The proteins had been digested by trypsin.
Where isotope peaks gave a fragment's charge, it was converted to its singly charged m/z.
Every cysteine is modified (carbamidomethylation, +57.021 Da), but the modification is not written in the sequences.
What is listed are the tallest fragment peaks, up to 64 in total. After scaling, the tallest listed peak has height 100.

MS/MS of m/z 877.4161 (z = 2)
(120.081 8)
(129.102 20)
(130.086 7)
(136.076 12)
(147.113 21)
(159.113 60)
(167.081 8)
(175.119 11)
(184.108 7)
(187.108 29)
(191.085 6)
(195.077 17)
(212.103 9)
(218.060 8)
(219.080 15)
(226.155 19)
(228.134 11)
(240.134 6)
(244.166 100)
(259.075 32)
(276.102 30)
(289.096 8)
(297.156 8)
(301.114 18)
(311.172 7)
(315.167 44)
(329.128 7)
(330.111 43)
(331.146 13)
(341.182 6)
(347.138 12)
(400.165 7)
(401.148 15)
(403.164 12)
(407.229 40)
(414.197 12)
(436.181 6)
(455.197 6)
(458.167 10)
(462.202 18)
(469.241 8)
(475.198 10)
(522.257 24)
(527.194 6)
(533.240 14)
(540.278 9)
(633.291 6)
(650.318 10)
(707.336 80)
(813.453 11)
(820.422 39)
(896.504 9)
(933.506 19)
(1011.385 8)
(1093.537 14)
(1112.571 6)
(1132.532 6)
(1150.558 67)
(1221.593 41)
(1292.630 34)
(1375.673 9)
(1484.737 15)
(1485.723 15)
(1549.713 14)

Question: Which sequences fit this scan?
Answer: SVQM(+15.99)AAGCIIGQDYPK - 0.99

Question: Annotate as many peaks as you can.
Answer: 129.102 y1-H2O; 130.086 y1-NH3; 136.076 imm. Y; 147.113 y1; 159.113 a2; 187.108 b2; 191.085 int M(+15.99)A-CO; 218.060 int GC; 219.080 int M(+15.99)A; 226.155 y2-H2O; 228.134 int VQ; 244.166 y2; 276.102 int QM(+15.99); 289.096 int AGC; 297.156 b3-H2O; 301.114 int GQD; 315.167 b3; 331.146 int GCI; 347.138 int QM(+15.99)A; 407.229 y3; 414.197 int IGQD; 462.202 b4; 469.241 b5-CH4SO; 522.257 y4; 533.240 b5; 540.278 b6-CH4SO; 633.291 y5-NH3; 650.318 y5; 707.336 y6; 820.422 y7; 933.506 y8; 1093.537 y9; 1150.558 y10; 1221.593 y11; 1292.630 y12; 1375.673 y13-CH4SO; 1549.713 y14-H2O

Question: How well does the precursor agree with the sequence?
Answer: Since the calculated m/z is 877.4160, the error works out to +0.1 ppm.

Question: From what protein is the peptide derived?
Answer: SFRICE_025274 (SFRICE_025274, A0A2H1W0A6, Spodoptera frugiperda), residues 452 to 467 (not unique: other genes encoding it, 1).

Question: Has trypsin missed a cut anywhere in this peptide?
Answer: Missed cleavages: none.

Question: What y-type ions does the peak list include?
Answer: y1, y2, y3, y4, y5, y6, y7, y8, y9, y10, y11 and y12.